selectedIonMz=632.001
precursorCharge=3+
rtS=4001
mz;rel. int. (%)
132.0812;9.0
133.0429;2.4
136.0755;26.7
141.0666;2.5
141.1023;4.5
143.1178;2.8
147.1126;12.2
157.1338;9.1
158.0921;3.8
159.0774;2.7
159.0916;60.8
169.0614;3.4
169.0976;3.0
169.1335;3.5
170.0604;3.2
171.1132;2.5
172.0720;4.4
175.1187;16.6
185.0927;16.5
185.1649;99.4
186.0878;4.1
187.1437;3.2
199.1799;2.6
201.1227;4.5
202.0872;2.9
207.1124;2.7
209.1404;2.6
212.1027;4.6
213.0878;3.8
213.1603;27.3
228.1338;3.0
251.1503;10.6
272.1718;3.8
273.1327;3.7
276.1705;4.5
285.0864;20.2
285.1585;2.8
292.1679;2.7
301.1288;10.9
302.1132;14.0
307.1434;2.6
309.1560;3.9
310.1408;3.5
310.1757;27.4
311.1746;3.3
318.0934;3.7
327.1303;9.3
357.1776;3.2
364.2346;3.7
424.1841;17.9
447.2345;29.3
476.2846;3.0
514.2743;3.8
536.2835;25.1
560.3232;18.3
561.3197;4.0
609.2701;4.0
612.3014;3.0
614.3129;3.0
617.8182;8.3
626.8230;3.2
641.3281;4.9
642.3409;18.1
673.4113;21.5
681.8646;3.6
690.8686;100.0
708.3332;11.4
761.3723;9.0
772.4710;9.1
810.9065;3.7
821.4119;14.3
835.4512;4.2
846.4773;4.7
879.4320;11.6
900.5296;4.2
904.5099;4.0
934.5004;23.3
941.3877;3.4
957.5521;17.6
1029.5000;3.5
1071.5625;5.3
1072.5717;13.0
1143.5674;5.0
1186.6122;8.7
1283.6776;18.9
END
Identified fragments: immonium Y 136.08, int. AV-CO 143.12, y1 147.11, immonium W 159.09, int. AV 171.11, int. DP-CO 185.09, a2 185.16, int. GGA 186.09, int. PN 212.10, int. DP 213.09, b2 213.16, int. GAV 228.13, int. LH 251.15, int. HY-CO 273.13, int. GGAV 285.16, y2-H2O 292.17, int. HY 301.13, int. WD 302.11, int. PPN 309.16, int. DPP 310.14, y2 310.18, int. PND 327.13, int. ILH 364.23, int. DPPN 424.18, y3 447.23, y4 560.32, y12++ 642.34, y5 673.41, y13-H2O++ 681.86, y13++ 690.87, y6 772.47, y8 900.53, y9 957.55, y10 1072.57, y11 1186.61, y12 1283.68
Call: VIWDPPNDGGAVILHYK
Match confidence: 99%
Mods: none; Molecular formula: C89H132N22O24; Calculated mass: 1892.9785 Da; Intensity explained: 68%; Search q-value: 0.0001; Source protein: Uncharacterized protein (DPMN_031592, A0A9D4M2L8); Observed mass: 1892.981 Da; Order not fixed by the main ion series: V1-I2, W3-D4, G10-A11

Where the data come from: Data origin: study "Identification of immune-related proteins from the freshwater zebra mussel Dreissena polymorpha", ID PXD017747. Species sampled: Dreissena polymorpha. Proteolysis was carried out with trypsin. MS instrument: Q Exactive HF.